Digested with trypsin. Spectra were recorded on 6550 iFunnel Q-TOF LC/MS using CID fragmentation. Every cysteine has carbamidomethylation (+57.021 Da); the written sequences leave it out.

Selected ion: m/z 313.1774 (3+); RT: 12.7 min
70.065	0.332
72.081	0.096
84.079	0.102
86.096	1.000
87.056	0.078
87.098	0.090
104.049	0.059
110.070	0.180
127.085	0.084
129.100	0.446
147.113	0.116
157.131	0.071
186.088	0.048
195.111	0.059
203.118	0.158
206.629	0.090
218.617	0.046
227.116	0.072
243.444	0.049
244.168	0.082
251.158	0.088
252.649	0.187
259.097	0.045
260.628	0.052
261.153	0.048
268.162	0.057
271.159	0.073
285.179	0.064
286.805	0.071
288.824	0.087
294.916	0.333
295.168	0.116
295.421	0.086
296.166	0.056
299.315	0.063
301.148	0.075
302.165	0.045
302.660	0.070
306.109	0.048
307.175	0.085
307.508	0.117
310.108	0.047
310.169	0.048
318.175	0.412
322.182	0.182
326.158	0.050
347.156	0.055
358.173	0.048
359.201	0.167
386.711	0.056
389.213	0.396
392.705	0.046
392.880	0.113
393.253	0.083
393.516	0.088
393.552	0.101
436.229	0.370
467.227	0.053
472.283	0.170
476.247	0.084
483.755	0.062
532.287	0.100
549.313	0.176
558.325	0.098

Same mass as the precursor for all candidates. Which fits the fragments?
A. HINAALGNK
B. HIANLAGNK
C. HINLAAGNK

B, which is HIANLAGNK. Matched b and y fragment ions: 5 for A, 9 for B and 6 for C.

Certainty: 0.98
Interpreted peaks: 86.096 [imm L/I] | 129.100 [y1-H2O] | 318.175 [y3] | 389.213 [y4] | 436.229 [b4] | 322.182 [b3] | 110.070 [imm H] | 549.313 [b5] | 307.508 [precursor-NH3³⁺] | 147.113 [y1] | 532.287 [b5-NH3] | 87.098 [imm L/I M+1] | 307.175 [precursor-H2O³⁺] | 87.056 [imm N] | 301.148 [y3-NH3] | 195.111 [y4²⁺] | 261.153 [y2] | 186.088 [int AN] | 218.617 [b4²⁺] | 302.165 [b6-NH3²⁺]